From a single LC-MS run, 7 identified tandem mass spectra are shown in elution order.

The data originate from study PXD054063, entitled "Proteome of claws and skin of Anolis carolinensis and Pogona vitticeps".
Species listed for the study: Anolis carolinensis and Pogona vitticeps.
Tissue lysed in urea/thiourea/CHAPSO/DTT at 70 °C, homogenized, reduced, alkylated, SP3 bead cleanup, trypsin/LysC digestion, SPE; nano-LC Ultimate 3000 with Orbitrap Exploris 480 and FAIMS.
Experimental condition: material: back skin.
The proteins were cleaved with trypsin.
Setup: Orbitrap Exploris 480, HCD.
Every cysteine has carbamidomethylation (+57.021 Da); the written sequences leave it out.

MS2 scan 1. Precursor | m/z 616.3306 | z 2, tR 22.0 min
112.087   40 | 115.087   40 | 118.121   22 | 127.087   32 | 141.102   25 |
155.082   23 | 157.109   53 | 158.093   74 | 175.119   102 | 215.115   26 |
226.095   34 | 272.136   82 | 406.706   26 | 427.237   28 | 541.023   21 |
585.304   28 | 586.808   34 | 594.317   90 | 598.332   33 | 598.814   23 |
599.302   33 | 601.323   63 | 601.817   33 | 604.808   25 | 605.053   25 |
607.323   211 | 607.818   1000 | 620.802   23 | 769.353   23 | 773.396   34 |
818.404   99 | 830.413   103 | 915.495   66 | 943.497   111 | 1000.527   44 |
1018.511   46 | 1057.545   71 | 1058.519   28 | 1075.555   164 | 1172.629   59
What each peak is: 175.119 is y1 | 818.404 is y10 | 1018.511 is y12 | 1075.555 is y13 | 585.304 is b7 | 773.396 is b9 | 830.413 is b10 | 943.497 is b11 | 1000.527 is b12 | 1057.545 is b13 | 157.109 is y1-18 | 158.093 is y1-17 | 215.115 is y2-17 | 272.136 is y3-17 | 1058.519 is y13-17 | 406.706 is b10-18(2+) | 607.323 is precursor-18(2+) | 607.818 is precursor-17(2+) | 112.087 is imm R-17
Match: RGSIGGGTSGIGGR (prob. 99%)
Elemental formula: C48H86N20O18
Backbone bonds with an ion: 9 of 13
Observed mass: 1230.647 Da
Order not shown by the fragments: S3-I4, T8-S9

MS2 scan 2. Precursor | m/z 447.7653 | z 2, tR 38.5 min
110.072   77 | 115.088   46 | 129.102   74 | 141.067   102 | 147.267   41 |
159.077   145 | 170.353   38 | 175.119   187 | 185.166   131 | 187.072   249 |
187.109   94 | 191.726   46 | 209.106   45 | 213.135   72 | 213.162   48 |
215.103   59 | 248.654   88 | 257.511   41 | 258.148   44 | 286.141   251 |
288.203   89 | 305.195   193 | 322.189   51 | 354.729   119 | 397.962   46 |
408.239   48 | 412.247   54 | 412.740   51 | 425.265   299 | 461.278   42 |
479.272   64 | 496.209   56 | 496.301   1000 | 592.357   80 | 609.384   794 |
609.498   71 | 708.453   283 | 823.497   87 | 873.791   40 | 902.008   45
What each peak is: 175.119 is y1 | 288.203 is y2 | 425.265 is y3 | 496.301 is y4 | 248.654 is y4(2+) | 609.384 is y5 | 305.195 is y5(2+) | 708.453 is y6 | 354.729 is y6(2+) | 412.247 is y7(2+) | 187.072 is b2 | 286.141 is b3 | 408.239 is y3-17 | 479.272 is y4-17 | 592.357 is y5-17 | 159.077 is a2 | 258.148 is a3 | 185.166 is VL-28 internal | 187.109 is DV-28 internal | 209.106 is AH internal | 213.162 is VL internal | 215.103 is DV internal | 322.189 is LAH internal | 110.072 is imm H
Match: ADVLAHLR (prob. 99%)
Elemental formula: C39H67N13O11
Backbone bonds with an ion: 7 of 7
Observed mass: 893.516 Da
Order not shown by the fragments: none

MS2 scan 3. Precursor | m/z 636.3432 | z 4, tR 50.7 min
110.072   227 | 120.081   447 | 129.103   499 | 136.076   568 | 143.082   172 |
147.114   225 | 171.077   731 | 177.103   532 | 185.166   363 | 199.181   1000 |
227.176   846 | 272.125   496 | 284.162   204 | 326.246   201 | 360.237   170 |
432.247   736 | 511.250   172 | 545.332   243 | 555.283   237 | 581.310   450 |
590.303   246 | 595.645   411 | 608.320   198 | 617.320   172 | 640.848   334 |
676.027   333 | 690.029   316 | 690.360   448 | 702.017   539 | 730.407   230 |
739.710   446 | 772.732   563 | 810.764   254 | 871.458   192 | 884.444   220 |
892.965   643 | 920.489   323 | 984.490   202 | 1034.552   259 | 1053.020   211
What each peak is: 147.114 is y1 | 432.247 is y4 | 545.332 is y5 | 920.489 is y8 | 702.017 is y19(3+) | 739.710 is y20(3+) | 772.732 is y21(3+) | 227.176 is b2 | 326.246 is b3 | 730.407 is b14(2+) | 129.103 is y1-18 | 199.181 is a2 | 110.072 is imm H | 136.076 is imm Y
Match: ILVIHNARLDDAGAYSCKLPSTK (prob. 90%)
Elemental formula: C111H184N32O34S
Backbone bonds with an ion: 8 of 22
Observed mass: 2541.344 Da
Order not shown by the fragments: H5-A14, S16-K18, P20-T22

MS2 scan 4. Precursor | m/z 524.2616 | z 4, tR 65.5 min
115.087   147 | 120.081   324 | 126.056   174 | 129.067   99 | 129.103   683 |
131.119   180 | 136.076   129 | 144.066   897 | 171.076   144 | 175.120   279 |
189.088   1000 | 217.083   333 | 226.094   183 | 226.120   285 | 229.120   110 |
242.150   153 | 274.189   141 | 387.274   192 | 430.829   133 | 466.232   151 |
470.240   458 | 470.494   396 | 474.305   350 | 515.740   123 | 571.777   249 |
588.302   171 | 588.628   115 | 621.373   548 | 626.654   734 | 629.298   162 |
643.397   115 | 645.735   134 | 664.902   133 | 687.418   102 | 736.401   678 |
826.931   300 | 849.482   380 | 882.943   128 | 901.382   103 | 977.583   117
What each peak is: 175.120 is y1 | 274.189 is y2 | 387.274 is y3 | 474.305 is y4 | 621.373 is y5 | 736.401 is y6 | 849.482 is y7 | 977.583 is y8 | 826.931 is y14(2+) | 626.654 is y16(3+) | 470.240 is y16(4+) | 217.083 is b2 | 189.088 is a2 | 226.120 is PQ internal | 229.120 is LD internal | 120.081 is imm F | 470.494 is y16(4+) 13C
Match: DTPQDKADMDKLDFSLVR (prob. 99%)
Elemental formula: C89H144N24O32S
Backbone bonds with an ion: 10 of 17
Observed mass: 2093.017 Da
Order not shown by the fragments: D1-T2, P3-Q4, D5-D10

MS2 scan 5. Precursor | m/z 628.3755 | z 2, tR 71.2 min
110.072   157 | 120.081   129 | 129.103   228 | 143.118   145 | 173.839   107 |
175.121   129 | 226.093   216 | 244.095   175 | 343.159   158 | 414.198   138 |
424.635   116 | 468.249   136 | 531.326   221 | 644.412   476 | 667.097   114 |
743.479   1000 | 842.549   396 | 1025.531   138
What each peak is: 175.121 is y1 | 531.326 is y5 | 644.412 is y6 | 743.479 is y7 | 842.549 is y8 | 414.198 is b4 | 143.118 is a2 | 244.095 is NE internal
Match: GLNEVVIVSAVR (prob. 90%)
Elemental formula: C55H98N16O17
Backbone bonds with an ion: 5 of 11
Observed mass: 1254.736 Da
Order not shown by the fragments: G1-E4, V8-V11

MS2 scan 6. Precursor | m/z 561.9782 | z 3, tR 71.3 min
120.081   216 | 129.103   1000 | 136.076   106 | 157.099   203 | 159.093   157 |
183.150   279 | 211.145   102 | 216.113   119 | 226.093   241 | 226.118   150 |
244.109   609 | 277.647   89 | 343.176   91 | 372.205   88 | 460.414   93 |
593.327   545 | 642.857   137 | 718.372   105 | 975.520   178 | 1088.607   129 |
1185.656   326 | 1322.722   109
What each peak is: 718.372 is y6 | 975.520 is y9 | 1088.607 is y10 | 1185.656 is y11 | 593.327 is y11(2+) | 642.857 is y12(2+) | 157.099 is b2 | 129.103 is a2 | 183.150 is PL-28 internal | 211.145 is PL internal | 216.113 is GW-28 internal | 244.109 is GW internal | 343.176 is VGW internal | 159.093 is imm W
Match: GVGWVPLGSLEAEKNK (prob. 90%)
Elemental formula: C76H122N20O23
Backbone bonds with an ion: 6 of 15
Observed mass: 1682.913 Da
Order not shown by the fragments: G1-V2, G3-W4, G8-L10, E11-K16

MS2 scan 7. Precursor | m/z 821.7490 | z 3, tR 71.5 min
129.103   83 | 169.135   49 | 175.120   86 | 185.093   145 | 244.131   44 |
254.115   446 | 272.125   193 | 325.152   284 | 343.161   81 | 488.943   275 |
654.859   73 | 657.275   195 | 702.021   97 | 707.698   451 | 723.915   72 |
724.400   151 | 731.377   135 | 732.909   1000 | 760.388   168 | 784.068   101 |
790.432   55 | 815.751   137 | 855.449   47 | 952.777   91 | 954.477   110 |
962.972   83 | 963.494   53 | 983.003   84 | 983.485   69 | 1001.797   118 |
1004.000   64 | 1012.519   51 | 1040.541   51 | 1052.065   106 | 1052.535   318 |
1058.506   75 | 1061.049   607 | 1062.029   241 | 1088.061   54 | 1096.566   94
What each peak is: 175.120 is y1 | 732.909 is y12(2+) | 790.432 is y13(2+) | 962.972 is y16(2+) | 1012.519 is y17(2+) | 1061.049 is y18(2+) | 1096.566 is y19(2+) | 731.377 is y19(3+) | 760.388 is y20(3+) | 784.068 is y21(3+) | 185.093 is b2 | 272.125 is b3 | 343.161 is b4 | 723.915 is y12-18(2+) | 724.400 is y12-17(2+) | 954.477 is y16-17(2+) | 1004.000 is y17-17(2+) | 1052.535 is y18-17(2+) | 1088.061 is y19-17(2+) | 254.115 is b3-18 | 325.152 is b4-18 | 244.131 is a3 | 815.751 is precursor-18(3+) | 657.275 is PVSEED internal
Match: (ac)-AASAPVSEEDPFSRYRSPLVSR (prob. 90%)
Elemental formula: C107H167N31O36
Backbone bonds with an ion: 9 of 21
Observed mass: 2462.225 Da
Order not shown by the fragments: S7-E9, P11-S21